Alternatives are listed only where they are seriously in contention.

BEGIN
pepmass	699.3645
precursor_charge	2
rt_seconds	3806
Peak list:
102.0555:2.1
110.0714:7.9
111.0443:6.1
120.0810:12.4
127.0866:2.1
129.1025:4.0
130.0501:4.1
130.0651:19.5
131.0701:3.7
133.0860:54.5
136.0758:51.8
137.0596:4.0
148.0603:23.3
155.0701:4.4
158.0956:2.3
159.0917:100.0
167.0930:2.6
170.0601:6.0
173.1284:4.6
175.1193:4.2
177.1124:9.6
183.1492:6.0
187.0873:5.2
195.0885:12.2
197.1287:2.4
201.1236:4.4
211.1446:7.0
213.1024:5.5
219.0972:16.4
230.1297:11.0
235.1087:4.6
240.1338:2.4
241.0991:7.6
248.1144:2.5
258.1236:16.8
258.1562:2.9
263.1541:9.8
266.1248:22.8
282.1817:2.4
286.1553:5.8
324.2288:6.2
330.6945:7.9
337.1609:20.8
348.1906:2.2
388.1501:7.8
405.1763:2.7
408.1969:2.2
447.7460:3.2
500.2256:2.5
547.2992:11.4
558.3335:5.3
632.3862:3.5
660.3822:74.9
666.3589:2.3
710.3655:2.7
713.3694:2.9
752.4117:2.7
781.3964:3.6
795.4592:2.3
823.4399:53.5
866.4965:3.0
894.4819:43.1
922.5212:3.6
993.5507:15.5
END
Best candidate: GHAAPILYAVWAE (99%)
Chemical formula: C67H96N16O17
Precursor error: +0.4 ppm
Bond coverage: 10 of 12
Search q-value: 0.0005
From protein: Transketolase (Tkt, P40142)
Protein positions: 76-88
Species: Mus musculus
Cleavage: one end was not made by the enzyme
Explained peaks:
102.06: imm. E
110.07: imm. H
130.05: y1-H2O
136.08: imm. Y
148.06: y1
159.09: imm. W
167.09: a2
183.15: int. PI-CO
195.09: b2
211.14: int. PI
219.10: y2
230.13: int. WA-CO
235.11: int. YA
240.13: int. AAP
248.11: b3-H2O
258.12: int. WA
266.12: b3
282.18: int. API
286.16: int. VW
324.23: int. PIL
330.69: b7²⁺
337.16: b4
348.19: int. LYA
405.18: y3
447.75: b9²⁺
547.30: b6
632.39: a7
660.38: b7
823.44: b8
894.48: b9
993.55: b10

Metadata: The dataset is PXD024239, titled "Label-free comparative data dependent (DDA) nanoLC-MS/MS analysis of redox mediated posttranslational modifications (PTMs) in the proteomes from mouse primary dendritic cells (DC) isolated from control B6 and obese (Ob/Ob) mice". The biological material was derived from Mus musculus. The proteins had been digested by trypsin. For these measurements the instrument was Q Exactive HF.